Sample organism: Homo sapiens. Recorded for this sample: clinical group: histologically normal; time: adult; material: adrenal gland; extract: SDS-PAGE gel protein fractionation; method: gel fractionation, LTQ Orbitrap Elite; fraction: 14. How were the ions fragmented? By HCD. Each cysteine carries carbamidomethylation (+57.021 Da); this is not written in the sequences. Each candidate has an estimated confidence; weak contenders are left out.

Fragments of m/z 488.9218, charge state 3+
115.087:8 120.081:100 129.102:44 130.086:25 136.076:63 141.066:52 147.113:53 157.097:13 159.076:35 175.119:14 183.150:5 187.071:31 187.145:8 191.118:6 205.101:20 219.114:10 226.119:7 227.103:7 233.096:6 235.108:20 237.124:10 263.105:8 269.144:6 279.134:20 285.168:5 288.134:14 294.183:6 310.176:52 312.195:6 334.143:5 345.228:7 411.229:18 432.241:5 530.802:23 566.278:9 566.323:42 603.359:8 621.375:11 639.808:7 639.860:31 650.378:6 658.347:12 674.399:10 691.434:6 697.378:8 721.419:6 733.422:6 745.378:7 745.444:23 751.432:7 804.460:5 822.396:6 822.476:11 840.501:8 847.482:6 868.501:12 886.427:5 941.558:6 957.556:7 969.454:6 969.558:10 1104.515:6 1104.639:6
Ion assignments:
147.113	y1
310.176	y2
411.229	y3
530.802	y9²⁺
187.071	b2
334.143	b3
129.102	y1-H2O
130.086	y1-NH3
603.359	y5-H2O
159.076	a2
191.118	int(FA-CO)
219.114	int(FA)
227.103	int(PE)
235.108	int(DF-CO)
263.105	int(DF)
285.168	int(AGR)
294.183	int(PLT-H2O)
312.195	int(PLT)
432.241	int(FAGR)
120.081	Imm-F
136.076	Imm-Y
Putative peptide: ADFAGRPEPLTYK, probability 0.99
Molecular formula: C67H101N17O20
Calculated monoisotopic mass: 1463.7409 Da
Precursor mass error: +1.8 ppm
Intensity explained: 53%
Bond coverage: 6 of 12
Organism: Homo sapiens
Order not shown by the fragments: A1-D2, G5-L10